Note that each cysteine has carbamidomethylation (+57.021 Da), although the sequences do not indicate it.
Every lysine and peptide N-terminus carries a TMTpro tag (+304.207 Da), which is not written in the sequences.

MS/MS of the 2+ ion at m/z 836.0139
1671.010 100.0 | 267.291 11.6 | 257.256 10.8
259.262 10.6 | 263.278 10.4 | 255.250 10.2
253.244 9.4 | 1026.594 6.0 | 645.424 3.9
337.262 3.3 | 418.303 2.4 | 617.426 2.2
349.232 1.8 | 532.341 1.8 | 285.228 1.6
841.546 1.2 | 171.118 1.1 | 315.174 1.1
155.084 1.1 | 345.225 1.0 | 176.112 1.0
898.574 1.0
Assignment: LGGIPVGVVAVETR
P(correct): 0.90
Explained intensity: 61%
Bonds covered: 5 of 13
Observed mass: 1670.013 Da
Identified fragments: 1671.01 precursor, 1026.59 y10, 645.42 b4, 418.30 b1, 617.43 a4, 532.34 b3, 841.55 b6, 898.57 b7

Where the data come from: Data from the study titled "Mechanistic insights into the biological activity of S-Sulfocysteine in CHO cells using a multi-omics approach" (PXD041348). The biological material was derived from Cricetulus griseus. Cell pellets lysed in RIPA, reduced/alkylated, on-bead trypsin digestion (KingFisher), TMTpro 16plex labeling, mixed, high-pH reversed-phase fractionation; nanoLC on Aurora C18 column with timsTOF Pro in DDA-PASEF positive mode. The sample: run type: fraction series; strain: CHO-K1 GS; material: cells; extract: tryptic peptides, high pH reversed-phase fraction; fraction: fraction 3. Proteolysis was carried out with trypsin. Mass spectrometer used: timsTOF Pro.